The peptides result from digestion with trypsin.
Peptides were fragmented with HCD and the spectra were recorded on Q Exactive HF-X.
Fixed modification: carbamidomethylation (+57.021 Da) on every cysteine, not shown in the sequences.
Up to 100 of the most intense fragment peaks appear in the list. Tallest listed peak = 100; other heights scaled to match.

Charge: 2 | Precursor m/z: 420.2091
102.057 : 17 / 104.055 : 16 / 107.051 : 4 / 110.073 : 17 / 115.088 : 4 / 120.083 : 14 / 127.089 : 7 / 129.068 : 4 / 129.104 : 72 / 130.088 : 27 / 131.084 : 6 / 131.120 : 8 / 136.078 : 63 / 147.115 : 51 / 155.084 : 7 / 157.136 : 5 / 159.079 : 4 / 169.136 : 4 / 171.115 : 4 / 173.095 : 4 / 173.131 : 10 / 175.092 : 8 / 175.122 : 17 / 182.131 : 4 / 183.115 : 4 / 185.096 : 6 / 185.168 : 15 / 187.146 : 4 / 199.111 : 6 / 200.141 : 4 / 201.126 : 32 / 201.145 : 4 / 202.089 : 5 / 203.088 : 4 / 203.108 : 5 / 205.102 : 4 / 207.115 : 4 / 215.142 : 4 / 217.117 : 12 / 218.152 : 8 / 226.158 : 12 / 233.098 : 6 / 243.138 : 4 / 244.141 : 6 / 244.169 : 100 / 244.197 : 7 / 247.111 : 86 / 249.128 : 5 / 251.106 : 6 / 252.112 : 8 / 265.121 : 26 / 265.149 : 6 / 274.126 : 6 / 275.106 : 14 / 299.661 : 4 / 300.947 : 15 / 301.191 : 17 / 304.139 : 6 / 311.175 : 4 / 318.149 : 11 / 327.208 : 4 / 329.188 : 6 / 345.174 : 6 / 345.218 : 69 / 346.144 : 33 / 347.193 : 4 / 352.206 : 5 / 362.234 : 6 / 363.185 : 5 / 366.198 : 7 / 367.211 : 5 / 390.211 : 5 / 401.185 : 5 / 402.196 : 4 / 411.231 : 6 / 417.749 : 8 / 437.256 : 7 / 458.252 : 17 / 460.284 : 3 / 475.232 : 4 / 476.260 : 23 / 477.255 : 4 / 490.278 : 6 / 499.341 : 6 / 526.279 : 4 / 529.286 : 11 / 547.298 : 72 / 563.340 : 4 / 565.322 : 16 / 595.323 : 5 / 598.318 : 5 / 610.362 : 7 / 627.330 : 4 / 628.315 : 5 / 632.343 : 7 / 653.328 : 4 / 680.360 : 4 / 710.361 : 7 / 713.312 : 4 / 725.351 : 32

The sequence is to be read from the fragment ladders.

The precursor, m/z 420.2091 with charge state 2+, has neutral mass 838.404 Da.

The y series goes from the C-terminus, and its starting value is water plus a proton (19.018):
y1 147.115: +128.097 = K
y2 244.169: +97.054 = P
y3 345.218: +101.049 = T
y4 476.260: +131.042 = M
y5 547.298: +71.038 = A
y6 710.361: +163.063 = Y
Spacing between the final y ion and MH+: 129.05 = E

The matched peptide is EYAMTPK, calculated mass 838.389 Da.

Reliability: confident
Fragment assignments: a1 102.057, imm. M 104.055, y1-H2O 129.104, y1-NH3 130.088, imm. Y 136.078, y1 147.115, int TP-CO 171.115, int AM-CO 175.092, int TP 199.111, int AM 203.088, int MT-CO 205.102, y2-H2O 226.158, int MT 233.098, y2 244.169, a2 265.121, y5-H2O++ 265.149, b2-H2O 275.106, int AMT 304.139, y3-H2O 327.208, y3 345.218, b3-H2O 346.144, y4-H2O 458.252, y4 476.260, y5-H2O 529.286, y5 547.298, y6 710.361